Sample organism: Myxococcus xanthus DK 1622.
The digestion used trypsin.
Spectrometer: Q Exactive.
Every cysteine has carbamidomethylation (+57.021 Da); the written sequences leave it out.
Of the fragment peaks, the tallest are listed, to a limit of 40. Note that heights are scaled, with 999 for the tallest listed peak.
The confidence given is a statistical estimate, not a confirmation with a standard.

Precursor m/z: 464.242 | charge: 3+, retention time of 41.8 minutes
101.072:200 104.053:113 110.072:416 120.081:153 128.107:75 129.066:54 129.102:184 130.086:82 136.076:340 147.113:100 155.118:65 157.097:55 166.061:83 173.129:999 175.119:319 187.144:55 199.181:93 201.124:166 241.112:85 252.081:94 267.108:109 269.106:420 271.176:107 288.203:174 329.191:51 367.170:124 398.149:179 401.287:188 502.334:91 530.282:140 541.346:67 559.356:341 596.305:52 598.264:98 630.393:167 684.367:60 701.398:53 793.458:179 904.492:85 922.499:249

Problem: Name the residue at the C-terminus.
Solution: R, arginine.

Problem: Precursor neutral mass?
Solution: Subtract 1.00728 from the m/z and multiply the result by 3: 1389.704 Da.

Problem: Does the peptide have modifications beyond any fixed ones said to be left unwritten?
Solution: No modifications to list.

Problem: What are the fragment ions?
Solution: 175.119 -> y1 +R, 288.203 -> y2 +I, 401.287 -> y3 +L, 502.334 -> y4 +T, 559.356 -> y5 +G, 630.393 -> y6 +A, 793.458 -> y7 +Y, 922.499 -> y8 +E, 530.282 -> y9(2+) +H, 201.124 -> b2 +TV, 598.264 -> b5 +MHE, 271.176 -> y2-17, 541.346 -> y5-18, 904.492 -> y8-18, 173.129 -> a2, 101.072 -> int. AG-28, 129.066 -> int. AG, 241.112 -> int. MH-28, 267.108 -> int. HE, 269.106 -> int. MH, 398.149 -> int. MHE, 104.053 -> Imm-M, 110.072 -> Imm-H, 136.076 -> Imm-Y

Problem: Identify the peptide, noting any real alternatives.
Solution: TVMHEYAGTLIR
Confidence: firm